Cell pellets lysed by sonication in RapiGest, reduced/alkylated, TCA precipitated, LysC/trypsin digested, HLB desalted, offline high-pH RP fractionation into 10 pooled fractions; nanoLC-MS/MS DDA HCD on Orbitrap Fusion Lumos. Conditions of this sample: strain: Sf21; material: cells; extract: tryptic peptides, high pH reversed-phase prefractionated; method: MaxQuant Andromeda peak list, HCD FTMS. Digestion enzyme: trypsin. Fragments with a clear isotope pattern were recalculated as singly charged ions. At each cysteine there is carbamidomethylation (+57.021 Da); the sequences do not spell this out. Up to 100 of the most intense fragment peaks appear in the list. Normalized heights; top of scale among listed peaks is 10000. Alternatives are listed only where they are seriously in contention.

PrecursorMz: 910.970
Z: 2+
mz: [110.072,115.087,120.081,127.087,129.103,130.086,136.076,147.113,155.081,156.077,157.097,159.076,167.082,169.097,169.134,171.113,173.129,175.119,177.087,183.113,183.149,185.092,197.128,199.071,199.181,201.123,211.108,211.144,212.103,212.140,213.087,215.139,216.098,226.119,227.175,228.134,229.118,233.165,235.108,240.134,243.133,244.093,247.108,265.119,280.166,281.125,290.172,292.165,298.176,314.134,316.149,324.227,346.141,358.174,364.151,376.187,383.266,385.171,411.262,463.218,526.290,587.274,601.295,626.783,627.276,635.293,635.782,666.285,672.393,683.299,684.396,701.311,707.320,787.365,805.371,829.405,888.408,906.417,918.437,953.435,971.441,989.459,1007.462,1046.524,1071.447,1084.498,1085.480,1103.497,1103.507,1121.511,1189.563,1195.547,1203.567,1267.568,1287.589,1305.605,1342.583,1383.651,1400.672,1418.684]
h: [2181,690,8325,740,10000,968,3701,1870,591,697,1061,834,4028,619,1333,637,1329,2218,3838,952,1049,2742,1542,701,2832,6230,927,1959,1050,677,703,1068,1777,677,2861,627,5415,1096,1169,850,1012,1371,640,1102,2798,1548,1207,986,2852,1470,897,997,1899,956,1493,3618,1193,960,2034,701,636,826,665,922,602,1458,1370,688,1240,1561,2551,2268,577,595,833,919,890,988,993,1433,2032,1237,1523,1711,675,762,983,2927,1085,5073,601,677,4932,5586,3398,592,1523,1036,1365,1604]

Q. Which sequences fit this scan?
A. EYKPTDATTNPSLILSA
Match probability: 0.99
Could also be: nothing close

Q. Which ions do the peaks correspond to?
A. {"imm Y": 136.076, "y2-H2O+": 159.076, "y2+": 177.087, "a2+": 265.119, "y3+": 290.172, "b5-H2O+": 601.295, "b7-H2O+": 787.365, "b7+": 805.371, "b8-H2O+": 888.408, "b8+": 906.417, "b9-H2O+": 989.459, "b9+": 1007.462, "b10-H2O+": 1103.497, "b10+": 1121.511, "b12-H2O+": 1287.589, "b12+": 1305.605, "b13-H2O+": 1400.672, "b13+": 1418.684}

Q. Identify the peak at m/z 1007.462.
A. At m/z 1007.462: b9+, corresponding to the first 9 residues (EYKPTDATT), charge 1+.